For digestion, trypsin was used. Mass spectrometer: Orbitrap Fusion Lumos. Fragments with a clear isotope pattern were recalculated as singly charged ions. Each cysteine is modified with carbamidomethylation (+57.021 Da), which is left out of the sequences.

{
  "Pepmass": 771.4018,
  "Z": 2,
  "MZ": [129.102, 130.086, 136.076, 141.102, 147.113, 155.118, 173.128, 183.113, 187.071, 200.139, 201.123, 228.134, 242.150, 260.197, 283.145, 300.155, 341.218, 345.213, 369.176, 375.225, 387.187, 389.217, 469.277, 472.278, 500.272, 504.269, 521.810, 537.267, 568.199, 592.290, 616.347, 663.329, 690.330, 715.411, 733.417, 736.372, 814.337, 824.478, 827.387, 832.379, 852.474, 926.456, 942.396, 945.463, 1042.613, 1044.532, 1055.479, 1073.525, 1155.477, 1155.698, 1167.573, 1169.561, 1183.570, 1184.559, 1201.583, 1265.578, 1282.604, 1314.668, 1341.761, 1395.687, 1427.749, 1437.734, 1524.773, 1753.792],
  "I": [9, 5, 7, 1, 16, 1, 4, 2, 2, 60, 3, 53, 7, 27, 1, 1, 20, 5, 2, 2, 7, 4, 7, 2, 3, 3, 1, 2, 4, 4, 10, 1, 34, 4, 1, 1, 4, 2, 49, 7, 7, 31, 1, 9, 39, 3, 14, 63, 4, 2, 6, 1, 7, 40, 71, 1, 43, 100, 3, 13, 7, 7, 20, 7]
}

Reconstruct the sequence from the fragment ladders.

Taking the precursor at m/z 771.4018 with its charge of 2+, we get a neutral mass of 1540.789 Da.

In the y series, reading runs from the C-terminus and begins at water plus a proton (19.018):
y1 147.113: +128.095 = K
y2 260.197: +113.084 = L/I
y3 375.225: +115.028 = D
y4 504.269: +129.044 = E
y 690.330: +186.061 = a gap (could be W, or A + D, or E + G, in either order)
y 827.387: +137.057 = H
y 926.456: +99.069 = V
y 1073.525: +147.069 = F
y 1201.583: +128.058 = Q
y 1314.668: +113.085 = L/I
y 1427.749: +113.081 = L/I
Final y -> MH+: 114.05 = N

b-ion series, N-terminus onward, starting at 1.007 (a proton):
b2 228.134: +227.127 = a gap (could be A + R, or L/I + N, or Q + V, in either order)
b3 341.218: +113.084 = L/I
b4 469.277: +128.059 = Q
b5 616.347: +147.070 = F
b6 715.411: +99.064 = V
b7 852.474: +137.063 = H
b 1167.573: +315.099 = a gap of unknown composition
b 1282.604: +115.031 = D
b 1395.687: +113.083 = L/I
From the last b ion to the whole peptide (MH+, less water): 128.10 = K

Partial sequence: NLLQFVH[gap 186.061]EDLK. Read L as L or I.

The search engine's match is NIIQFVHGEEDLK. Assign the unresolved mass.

186.061 Da is GE, whose residues add up to 186.064.
Calculated mass 1540.789 Da; observed 1540.789 Da.

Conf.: almost certain, 99%
Peak labels:
m/z 147.113: y1
m/z 260.197: y2
m/z 375.225: y3
m/z 504.269: y4
m/z 690.330: y6
m/z 827.387: y7
m/z 926.456: y8
m/z 1073.525: y9
m/z 537.267: y9++
m/z 1201.583: y10
m/z 1314.668: y11
m/z 1427.749: y12
m/z 228.134: b2
m/z 341.218: b3
m/z 469.277: b4
m/z 616.347: b5
m/z 715.411: b6
m/z 852.474: b7
m/z 1167.573: b10
m/z 1282.604: b11
m/z 1395.687: b12
m/z 129.102: y1-H2O
m/z 130.086: y1-NH3
m/z 1183.570: y10-H2O
m/z 1184.559: y10-NH3
m/z 592.290: y10-H2O++
m/z 1265.578: b11-NH3
m/z 200.139: a2
m/z 824.478: a7
m/z 187.071: internal GE
m/z 242.150: internal IQ
m/z 389.217: internal IQF